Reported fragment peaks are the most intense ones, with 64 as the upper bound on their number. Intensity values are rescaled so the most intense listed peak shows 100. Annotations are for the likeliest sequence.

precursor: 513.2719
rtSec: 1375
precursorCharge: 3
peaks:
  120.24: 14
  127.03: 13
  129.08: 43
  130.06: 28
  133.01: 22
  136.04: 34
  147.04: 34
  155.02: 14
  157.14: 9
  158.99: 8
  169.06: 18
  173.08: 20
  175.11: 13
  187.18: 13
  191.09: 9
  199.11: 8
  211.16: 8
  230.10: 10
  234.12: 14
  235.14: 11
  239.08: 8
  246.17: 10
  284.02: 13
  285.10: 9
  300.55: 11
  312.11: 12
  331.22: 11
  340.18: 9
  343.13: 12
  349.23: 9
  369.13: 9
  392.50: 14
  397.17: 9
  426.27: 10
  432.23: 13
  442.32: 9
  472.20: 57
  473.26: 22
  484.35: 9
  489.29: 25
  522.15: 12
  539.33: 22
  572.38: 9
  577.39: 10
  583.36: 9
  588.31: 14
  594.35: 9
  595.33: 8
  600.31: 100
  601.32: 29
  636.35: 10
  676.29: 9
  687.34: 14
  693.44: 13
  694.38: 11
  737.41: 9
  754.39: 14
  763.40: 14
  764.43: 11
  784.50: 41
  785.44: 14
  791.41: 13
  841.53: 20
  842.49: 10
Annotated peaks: y1 at 147.04, y2 at 246.17, y5 at 588.31, y6 at 687.34, y7 at 784.50, y8 at 841.53, b4 at 472.20, b5 at 600.31, b6++ at 349.23, b7 at 754.39, b8++ at 426.27, y1-H2O at 129.08, b5 isotope at 601.32, y7 isotope at 785.44, y8 isotope at 842.49
Call: AREDQPGPVDNLVK
Match probability: 99%
Molecular formula: C65H108N20O23; Monoisotopic mass: 1536.7896 Da; Error: +2.8 ppm; Bond coverage: 8 of 13; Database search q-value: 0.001; Observed mass: 1536.794 Da; Residues the ladder does not order: A1-D4, D10-L12

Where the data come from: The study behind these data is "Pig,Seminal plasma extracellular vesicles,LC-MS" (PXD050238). Species sampled: Sus scrofa domesticus. Sample details: strain: Yorkshire; material: seminal plasma extracellular vesicles; extract: ultracentrifugation-isolated vesicles, urea lysis, FASP trypsin digest. Protein cleavage by trypsin. The peptide ions were fragmented by HCD; the mass spectrometer was Orbitrap Fusion. Low-resolution MS/MS; allow 0.5 m/z on fragment masses.